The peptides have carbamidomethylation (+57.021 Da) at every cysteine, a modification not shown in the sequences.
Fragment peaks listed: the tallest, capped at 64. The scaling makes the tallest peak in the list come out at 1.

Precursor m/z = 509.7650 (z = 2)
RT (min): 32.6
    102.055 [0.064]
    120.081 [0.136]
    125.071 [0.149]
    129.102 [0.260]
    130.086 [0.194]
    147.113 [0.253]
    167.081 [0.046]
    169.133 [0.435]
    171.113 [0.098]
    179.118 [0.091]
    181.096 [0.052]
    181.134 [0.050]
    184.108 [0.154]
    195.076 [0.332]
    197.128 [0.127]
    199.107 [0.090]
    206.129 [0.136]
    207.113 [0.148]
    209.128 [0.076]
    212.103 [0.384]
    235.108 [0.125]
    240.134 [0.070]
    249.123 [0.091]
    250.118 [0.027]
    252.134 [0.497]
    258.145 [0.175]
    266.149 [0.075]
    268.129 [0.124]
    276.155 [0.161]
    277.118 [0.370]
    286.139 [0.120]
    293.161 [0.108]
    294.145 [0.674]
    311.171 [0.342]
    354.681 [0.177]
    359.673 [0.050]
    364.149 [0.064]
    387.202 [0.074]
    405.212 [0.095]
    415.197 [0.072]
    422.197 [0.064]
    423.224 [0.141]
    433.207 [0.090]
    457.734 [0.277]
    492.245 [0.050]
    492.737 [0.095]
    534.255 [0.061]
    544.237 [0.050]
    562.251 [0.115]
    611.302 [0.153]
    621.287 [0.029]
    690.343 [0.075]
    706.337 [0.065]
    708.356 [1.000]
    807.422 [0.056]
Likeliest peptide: NPVPTSFEK (almost certain)
Molecular formula: C46H71N11O15; Calculated monoisotopic mass: 1017.5131 Da; Error: +2.3 ppm; Cleavages seen: 6 of 8; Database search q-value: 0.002; Source protein: Photosystem I P700 chlorophyll a apoprotein A1 (psaA, Q31LJ0); Protein's organism: Synechococcus elongatus; Observed mass: 1017.515 Da
Assigned peaks: y1 (147.11), y2 (276.16), y3 (423.22), y5 (611.30), y6 (708.36), y6++ (354.68), y7 (807.42), b2 (212.10), b3 (311.17), y1-H2O (129.10), y1-NH3 (130.09), y2-H2O (258.15), y3-H2O (405.21), y6-H2O (690.34), b2-NH3 (195.08), b3-H2O (293.16), b3-NH3 (294.15), b5-NH3 (492.25), a2 (184.11), internal PV-CO (169.13), internal PT-CO (171.11), internal PT-H2O (181.10), internal PV (197.13), internal PT (199.11), internal SF-CO (207.11), internal SF (235.11), internal FE-CO (249.12), internal PTS-H2O (268.13), internal FE (277.12), internal PTS (286.14), internal SFE (364.15), internal PTSF (433.21), internal PTSFE (562.25), immonium E (102.06), immonium F (120.08)

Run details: The sample was taken from Synechococcus elongatus PCC 7942 = FACHB-805. Sample details: strain: PCC 7942; material: isolated thylakoid membranes; genotype: wild type; medium: BG11; treatment: growth light (40 µmol photons m-2 s-1); time: 14 days. Peptides were produced with trypsin as the protease. The data come from Q Exactive.